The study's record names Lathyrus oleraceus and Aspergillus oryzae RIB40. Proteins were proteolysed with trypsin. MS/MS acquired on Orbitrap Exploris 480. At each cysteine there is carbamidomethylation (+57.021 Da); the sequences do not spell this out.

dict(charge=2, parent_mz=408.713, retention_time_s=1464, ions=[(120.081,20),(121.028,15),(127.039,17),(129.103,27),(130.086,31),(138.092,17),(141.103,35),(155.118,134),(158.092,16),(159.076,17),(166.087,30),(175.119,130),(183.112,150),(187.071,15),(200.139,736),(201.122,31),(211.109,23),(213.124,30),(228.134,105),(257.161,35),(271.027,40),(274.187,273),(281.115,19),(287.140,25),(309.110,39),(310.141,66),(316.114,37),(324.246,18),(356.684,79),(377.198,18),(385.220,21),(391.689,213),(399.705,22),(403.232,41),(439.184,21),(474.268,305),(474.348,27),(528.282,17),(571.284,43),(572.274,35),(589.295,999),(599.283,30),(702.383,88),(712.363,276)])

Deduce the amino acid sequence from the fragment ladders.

Precursor: m/z 408.713; charge: 2+; neutral mass: 815.411 Da.

y ladder, read from the C-terminal end, beginning with water plus a proton (19.018):
y1 175.119: +156.101 = R
y2 274.187: +99.068 = V
y3 403.232: +129.045 = E
y4 474.268: +71.036 = A
y5 589.295: +115.027 = D
y6 702.383: +113.088 = L/I
End of the y ladder to MH+: 114.04 = N

NLDAEVR matches; calculated mass 815.414 Da. The masses do not tell L from I, so that choice is not read from the ladders.

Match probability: 99%
Identified fragments:
  158.092 y1-NH3
  159.076 DA-CO internal
  175.119 y1
  187.071 DA internal
  200.139 a2
  211.109 b2-NH3
  228.134 b2
  257.161 y2-NH3
  274.187 y2
  316.114 DAE internal
  385.220 y3-H2O
  399.705 precursor-H2O²⁺
  403.232 y3
  474.268 y4
  571.284 y5-H2O
  572.274 y5-NH3
  589.295 y5
  702.383 y6